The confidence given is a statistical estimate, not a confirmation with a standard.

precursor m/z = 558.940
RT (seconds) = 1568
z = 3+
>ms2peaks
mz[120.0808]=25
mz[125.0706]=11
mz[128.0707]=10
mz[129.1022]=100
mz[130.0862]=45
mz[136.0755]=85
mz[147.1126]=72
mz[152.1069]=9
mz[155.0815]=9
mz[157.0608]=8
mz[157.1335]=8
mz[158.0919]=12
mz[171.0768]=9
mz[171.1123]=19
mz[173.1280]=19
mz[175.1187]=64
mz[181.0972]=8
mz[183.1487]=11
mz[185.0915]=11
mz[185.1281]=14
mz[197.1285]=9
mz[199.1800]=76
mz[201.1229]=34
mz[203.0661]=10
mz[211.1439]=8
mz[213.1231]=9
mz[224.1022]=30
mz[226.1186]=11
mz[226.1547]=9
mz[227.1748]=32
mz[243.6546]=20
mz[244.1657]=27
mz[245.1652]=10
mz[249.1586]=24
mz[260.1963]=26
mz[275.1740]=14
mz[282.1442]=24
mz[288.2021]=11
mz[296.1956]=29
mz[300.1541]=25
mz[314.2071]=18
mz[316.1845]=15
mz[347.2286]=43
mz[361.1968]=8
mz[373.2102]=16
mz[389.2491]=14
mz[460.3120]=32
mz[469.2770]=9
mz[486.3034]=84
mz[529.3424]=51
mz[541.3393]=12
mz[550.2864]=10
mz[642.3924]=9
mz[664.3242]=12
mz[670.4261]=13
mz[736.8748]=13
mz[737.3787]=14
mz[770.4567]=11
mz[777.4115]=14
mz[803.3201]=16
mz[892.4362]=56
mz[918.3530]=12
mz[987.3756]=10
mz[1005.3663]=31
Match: SN(deam)GANRDSSDLAPTLR (highly likely)
PTMs: deamidation on N2; Molecular formula: C66H111N23O28; Monoisotopic mass: 1673.7969 Da; Intensity explained: 19%; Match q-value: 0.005; Protein's organism: Saccharomyces cerevisiae; Order not shown by the fragments: S1-N2, G3-S8, S9-D10, L11-A12
Fragment matches: 158.0919 is y1-NH3 | 175.1187 is y1 | 203.0661 is b2 | 243.6546 is y4++ | 288.2021 is y2 | 389.2491 is y3 | 469.2770 is y4-NH3 | 486.3034 is y4 | 670.4261 is y6 | 736.8748 is y14++ | 737.3787 is y14++ isotope | 803.3201 is b8 | 987.3756 is b10-H2O

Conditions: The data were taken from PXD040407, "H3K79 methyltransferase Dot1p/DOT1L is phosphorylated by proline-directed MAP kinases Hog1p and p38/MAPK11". The biological material was derived from Saccharomyces cerevisiae. Experimental condition: material: purified Dot1p protein (gel band). Proteolytic enzyme: trypsin. Instrument of acquisition: Q Exactive HF.